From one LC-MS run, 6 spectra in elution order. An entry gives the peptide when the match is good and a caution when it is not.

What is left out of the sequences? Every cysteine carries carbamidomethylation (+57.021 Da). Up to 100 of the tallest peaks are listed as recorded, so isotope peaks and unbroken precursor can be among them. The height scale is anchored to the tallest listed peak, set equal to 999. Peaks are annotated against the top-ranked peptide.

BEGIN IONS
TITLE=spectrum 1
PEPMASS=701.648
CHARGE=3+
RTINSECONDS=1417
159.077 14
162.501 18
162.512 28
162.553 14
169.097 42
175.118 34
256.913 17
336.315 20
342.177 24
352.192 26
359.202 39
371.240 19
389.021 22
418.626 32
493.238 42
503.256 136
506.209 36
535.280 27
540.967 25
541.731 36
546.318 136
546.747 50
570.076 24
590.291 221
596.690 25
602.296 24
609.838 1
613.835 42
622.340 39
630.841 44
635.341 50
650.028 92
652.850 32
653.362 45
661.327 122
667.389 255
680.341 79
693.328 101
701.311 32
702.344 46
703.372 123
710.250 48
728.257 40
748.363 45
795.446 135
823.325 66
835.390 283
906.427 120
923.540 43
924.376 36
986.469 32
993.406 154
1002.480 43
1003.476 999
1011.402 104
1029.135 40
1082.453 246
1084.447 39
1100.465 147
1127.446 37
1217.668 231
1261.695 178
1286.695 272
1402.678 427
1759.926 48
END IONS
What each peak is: 175.118 (y_1), 359.202 (y_3), 503.256 (y_5), 590.291 (y_6), 661.327 (y_7), 748.363 (y_8), 835.390 (y_9), 906.427 (y_10), 1003.476 (y_11), 728.257 (b_6), 1100.465 (b_10), 342.177 (y_3-NH3), 986.469 (y_11-NH3), 493.238 (y_11-H2O^2), 710.250 (b_6-H2O), 823.325 (b_7-H2O), 924.376 (b_8-H2O), 1011.402 (b_9-H2O), 506.209 (b_9-H2O^2), 1002.480 (b_10-H3PO4), 1082.453 (b_10-H2O), 541.731 (b_10-H2O^2), 159.077 (internal SA), 169.097 (internal AP)
Best match: RTSS[Phospho]ESITSAPASSASGSPSR
Posterior probability: 40%
Lower-ranked matches: RTS[Phospho]SESITSAPASSASGSPSR (35%); RT[Phospho]SSESITSAPASSASGSPSR (15%)
The site of the modification is ambiguous.

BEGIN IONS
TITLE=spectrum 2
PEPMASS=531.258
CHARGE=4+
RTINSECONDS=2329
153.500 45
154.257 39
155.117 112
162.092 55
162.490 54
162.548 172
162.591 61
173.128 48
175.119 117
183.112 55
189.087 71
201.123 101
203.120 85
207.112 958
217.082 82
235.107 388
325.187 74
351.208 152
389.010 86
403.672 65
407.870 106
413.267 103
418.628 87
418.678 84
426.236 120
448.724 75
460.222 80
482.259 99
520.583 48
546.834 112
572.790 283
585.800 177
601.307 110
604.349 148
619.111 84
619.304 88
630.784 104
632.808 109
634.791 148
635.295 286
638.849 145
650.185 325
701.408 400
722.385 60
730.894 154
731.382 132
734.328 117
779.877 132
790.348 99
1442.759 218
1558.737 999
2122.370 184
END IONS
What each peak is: 175.119 (y_1), 604.349 (y_5), 701.408 (y_6), 351.208 (y_6^2), 1558.737 (y_14), 779.877 (y_14^2), 235.107 (b_2), 638.849 (y_12-H3PO4^2), 730.894 (y_14-H3PO4^2), 207.112 (a_2), 173.128 (internal LS-CO), 183.112 (internal LS-H2O), 189.087 (internal SE-CO), 201.123 (internal LS), 217.082 (internal SE)
Best match: SFLSEPSS[Phospho]PGHSKPPKGFR
Posterior probability: 75%
Lower-ranked matches: SFLSEPSSPGHS[Phospho]KPPKGFR (15%)
The site of the modification is ambiguous.

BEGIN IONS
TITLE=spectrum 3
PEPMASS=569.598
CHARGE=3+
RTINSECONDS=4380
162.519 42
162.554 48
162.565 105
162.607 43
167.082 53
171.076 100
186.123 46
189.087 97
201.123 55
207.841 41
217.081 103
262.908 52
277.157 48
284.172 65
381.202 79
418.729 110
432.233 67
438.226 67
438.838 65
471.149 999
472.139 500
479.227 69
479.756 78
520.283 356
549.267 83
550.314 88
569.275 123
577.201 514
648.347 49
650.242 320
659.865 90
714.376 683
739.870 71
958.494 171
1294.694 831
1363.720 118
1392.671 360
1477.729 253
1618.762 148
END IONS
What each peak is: 284.172 (y_2), 714.376 (y_6), 958.494 (y_8), 479.756 (y_8^2)
Best match: TAPS[Phospho]PTNPFSTELHK
Posterior probability: 45%
Lower-ranked matches: T[Phospho]APSPTNPFSTELHK (5%)
The site of the modification is ambiguous.

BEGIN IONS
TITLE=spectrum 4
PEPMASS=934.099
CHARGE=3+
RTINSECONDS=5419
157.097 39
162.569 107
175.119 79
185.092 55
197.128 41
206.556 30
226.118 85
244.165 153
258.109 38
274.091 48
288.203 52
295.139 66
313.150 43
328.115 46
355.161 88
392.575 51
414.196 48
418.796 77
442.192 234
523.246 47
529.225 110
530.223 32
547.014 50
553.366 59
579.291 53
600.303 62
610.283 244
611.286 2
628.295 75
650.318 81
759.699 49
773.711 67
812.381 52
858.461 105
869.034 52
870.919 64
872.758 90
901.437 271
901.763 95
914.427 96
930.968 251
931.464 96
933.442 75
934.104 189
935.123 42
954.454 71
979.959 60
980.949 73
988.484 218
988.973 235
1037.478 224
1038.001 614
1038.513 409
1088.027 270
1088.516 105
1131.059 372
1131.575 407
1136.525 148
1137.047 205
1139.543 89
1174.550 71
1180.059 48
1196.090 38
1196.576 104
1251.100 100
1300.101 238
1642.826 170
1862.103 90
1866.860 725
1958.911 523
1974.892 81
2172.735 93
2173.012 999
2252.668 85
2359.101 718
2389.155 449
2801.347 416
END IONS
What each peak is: 175.119 (y_1), 288.203 (y_2), 858.461 (y_7), 870.919 (y_14^2), 914.427 (y_15^2), 1958.911 (y_16), 979.959 (y_16^2), 1037.478 (y_17^2), 2173.012 (y_18), 1136.525 (y_19^2), 2359.101 (y_20), 1180.059 (y_20^2), 185.092 (b_2), 313.150 (b_3), 442.192 (b_4), 529.225 (b_5), 628.295 (b_6), 1642.826 (y_14-H3PO4), 930.968 (y_16-H3PO4^2), 988.484 (y_17-H3PO4^2), 1038.001 (y_18-H3PO4^2), 1131.059 (y_20-H3PO4^2), 1300.101 (y_22-NH3^2), 295.139 (b_3-H2O), 610.283 (b_6-H2O), 157.097 (a_2), 414.196 (a_4), 600.303 (a_6), 901.437 (prec-H3PO4^3), 934.104 (prec^3), 197.128 (internal PV), 226.118 (internal PQ), 258.109 (internal QE), 355.161 (internal PQE), 611.286 (b_6-H2O 13C), 931.464 (y_16-H3PO4^2 13C)
Best match: SPQESVVDMSPVESFRS[Phospho]PSKEELR
Posterior probability: 70%
Lower-ranked matches: SPQESVVDMSPVES[Phospho]FRSPSKEELR (20%)
The site of the modification is ambiguous.

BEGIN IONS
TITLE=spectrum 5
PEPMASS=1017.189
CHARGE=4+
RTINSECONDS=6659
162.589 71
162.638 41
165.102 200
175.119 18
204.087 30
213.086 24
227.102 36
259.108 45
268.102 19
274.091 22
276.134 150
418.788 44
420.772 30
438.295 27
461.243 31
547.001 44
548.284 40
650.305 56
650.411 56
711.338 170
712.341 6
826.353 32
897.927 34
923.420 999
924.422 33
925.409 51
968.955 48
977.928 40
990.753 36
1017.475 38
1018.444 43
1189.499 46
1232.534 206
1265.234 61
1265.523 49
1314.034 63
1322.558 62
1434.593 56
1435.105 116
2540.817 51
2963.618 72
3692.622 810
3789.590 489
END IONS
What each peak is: 175.119 (y_1), 461.243 (y_4), 548.284 (y_5), 711.338 (y_6), 826.353 (y_7), 923.420 (y_8), 276.134 (b_2), 3692.622 (y_32-H3PO4), 259.108 (b_2-NH3), 213.086 (internal PD), 227.102 (internal PE), 712.341 (y_6 13C), 924.422 (y_8 13C)
Best match: FQPEPYGLEDDRRS[Phospho]LGPDDEEPYDLEPDYSTANR
Posterior probability: 45%
Lower-ranked matches: FQPEPYGLEDDRRSLGPDDEEPY[Phospho]DLEPDYSTANR (10%); FQPEPY[Phospho]GLEDDRRSLGPDDEEPYDLEPDYSTANR (5%)
The site of the modification is ambiguous.

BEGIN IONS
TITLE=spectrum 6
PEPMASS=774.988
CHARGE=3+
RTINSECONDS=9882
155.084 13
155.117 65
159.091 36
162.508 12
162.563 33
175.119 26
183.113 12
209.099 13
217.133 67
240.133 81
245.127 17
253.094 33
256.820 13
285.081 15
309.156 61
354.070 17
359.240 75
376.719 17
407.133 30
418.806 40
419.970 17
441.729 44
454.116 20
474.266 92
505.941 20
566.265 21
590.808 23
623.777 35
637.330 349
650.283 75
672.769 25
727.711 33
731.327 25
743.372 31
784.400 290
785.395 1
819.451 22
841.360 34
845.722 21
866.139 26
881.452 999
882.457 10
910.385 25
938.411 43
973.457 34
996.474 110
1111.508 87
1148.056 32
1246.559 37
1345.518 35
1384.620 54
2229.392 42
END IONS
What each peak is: 175.119 (y_1), 359.240 (y_3), 474.266 (y_4), 637.330 (y_5), 784.400 (y_6), 881.452 (y_7), 996.474 (y_8), 1111.508 (y_9), 1384.620 (y_11), 183.113 (b_2-H3PO4), 240.133 (b_3-H3PO4), 407.133 (b_4-H3PO4), 841.360 (b_8-H3PO4), 672.769 (b_12-H3PO4^2), 253.094 (a_2), 217.133 (internal PF-CO), 245.127 (internal PF), 159.091 (immonium W), 882.457 (y_7 13C)
Best match: S[Phospho]LGS[Phospho]PSHLSWDDPFYDIAR
Posterior probability: 90%
Lower-ranked matches: S[Phospho]LGSPS[Phospho]HLSWDDPFYDIAR (10%)
The site of the modification is ambiguous.

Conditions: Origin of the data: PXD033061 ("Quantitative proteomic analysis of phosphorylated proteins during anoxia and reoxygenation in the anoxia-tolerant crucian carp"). The sample is from Carassius carassius. The protein sample was treated with trypsin for digestion. Mass spectrometer used: Q Exactive.